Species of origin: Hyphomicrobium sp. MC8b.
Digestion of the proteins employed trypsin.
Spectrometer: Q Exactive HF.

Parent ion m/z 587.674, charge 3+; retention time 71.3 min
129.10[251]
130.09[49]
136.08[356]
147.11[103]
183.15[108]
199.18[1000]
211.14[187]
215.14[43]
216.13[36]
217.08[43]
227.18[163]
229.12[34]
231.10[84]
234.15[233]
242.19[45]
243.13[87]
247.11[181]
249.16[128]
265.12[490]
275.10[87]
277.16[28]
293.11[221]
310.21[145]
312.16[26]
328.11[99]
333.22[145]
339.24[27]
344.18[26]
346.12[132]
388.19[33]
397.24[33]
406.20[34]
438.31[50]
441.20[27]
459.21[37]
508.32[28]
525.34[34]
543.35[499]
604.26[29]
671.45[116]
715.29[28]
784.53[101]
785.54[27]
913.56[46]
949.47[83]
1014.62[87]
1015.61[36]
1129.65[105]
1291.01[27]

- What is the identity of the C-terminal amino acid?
  K (lysine).

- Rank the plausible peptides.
    LIEYLDTELKPIVSK	high

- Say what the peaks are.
  147.11 -> y1 | 234.15 -> y2 | 333.22 -> y3 | 543.35 -> y5 | 671.45 -> y6 | 784.53 -> y7 | 913.56 -> y8 | 1014.62 -> y9 | 1129.65 -> y10 | 227.18 -> b2 | 129.10 -> y1-H2O | 130.09 -> y1-NH3 | 216.13 -> y2-H2O | 215.14 -> y4-NH3^2+ | 525.34 -> y5-H2O | 199.18 -> a2 | 183.15 -> internal PI-CO | 211.14 -> internal PI | 217.08 -> internal DT | 229.12 -> internal LD | 231.10 -> internal TE | 242.19 -> internal LK | 243.13 -> internal IE | 249.16 -> internal YL-CO | 265.12 -> internal EY-CO | 275.10 -> internal EY-H2O | 277.16 -> internal YL | 293.11 -> internal EY | 310.21 -> internal PIV | 328.11 -> internal DTE-H2O | 339.24 -> internal LKP | 344.18 -> internal TEL | 346.12 -> internal DTE | 388.19 -> internal IEY-H2O | 397.24 -> internal PIVS | 406.20 -> internal IEY | 438.31 -> internal KPIV | 459.21 -> internal LDTE | 136.08 -> imm. Y

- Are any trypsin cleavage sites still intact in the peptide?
  The peptide contains none.

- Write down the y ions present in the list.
  y1, y2, y3, y5, y6, y7, y8, y9 and y10.